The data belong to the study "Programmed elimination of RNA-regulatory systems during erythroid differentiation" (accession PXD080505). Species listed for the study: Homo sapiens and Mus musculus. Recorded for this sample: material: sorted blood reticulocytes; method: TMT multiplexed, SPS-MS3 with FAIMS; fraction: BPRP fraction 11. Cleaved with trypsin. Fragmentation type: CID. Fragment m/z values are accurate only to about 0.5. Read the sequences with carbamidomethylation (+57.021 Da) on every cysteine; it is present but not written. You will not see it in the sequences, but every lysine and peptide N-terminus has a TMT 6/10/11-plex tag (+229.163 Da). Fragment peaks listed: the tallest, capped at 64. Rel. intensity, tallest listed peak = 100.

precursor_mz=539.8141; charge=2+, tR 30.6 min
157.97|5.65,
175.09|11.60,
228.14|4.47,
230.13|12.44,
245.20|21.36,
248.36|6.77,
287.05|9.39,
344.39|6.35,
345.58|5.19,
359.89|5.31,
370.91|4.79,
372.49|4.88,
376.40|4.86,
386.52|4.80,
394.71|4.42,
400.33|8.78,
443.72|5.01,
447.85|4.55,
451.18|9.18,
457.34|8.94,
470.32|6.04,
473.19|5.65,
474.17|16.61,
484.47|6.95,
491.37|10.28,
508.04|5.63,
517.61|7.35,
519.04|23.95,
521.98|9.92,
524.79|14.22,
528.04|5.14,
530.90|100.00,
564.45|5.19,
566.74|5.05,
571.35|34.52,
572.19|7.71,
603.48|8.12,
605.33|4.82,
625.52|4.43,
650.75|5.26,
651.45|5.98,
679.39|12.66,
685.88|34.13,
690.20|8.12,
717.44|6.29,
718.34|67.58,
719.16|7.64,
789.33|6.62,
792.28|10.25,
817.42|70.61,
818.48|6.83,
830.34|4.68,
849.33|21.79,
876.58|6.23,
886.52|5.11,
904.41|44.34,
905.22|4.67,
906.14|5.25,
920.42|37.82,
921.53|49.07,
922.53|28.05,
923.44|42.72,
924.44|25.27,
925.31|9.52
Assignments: {"175.09": "y1+ +R", "679.39": "y6+", "792.28": "y7+ +L", "287.05": "b1+ +G", "400.33": "b2+ +L", "457.34": "b3+ +G", "571.35": "b4+ +N", "718.34": "b5+ +F", "817.42": "b6+ +V", "904.41": "b7+ +S", "157.97": "y1-NH3+", "245.20": "y2-NH3+", "605.33": "y5-NH3+", "886.52": "b7-H2O+", "530.90": "precursor-H2O++", "572.19": "b4+ M+1", "719.16": "b5+ M+1", "818.48": "b6+ M+1", "905.22": "b7+ M+1"}
Suggested sequence: GLGNFVSR, very strong, 99%
Mods: only the fixed ones | Molecular formula: C45[13C]4H80N13[15N]O13 | Monoisotopic mass: 1077.6134 Da | Error: +0.2 ppm | Share of listed intensity explained: 46% | Order not fixed by the main ion series: none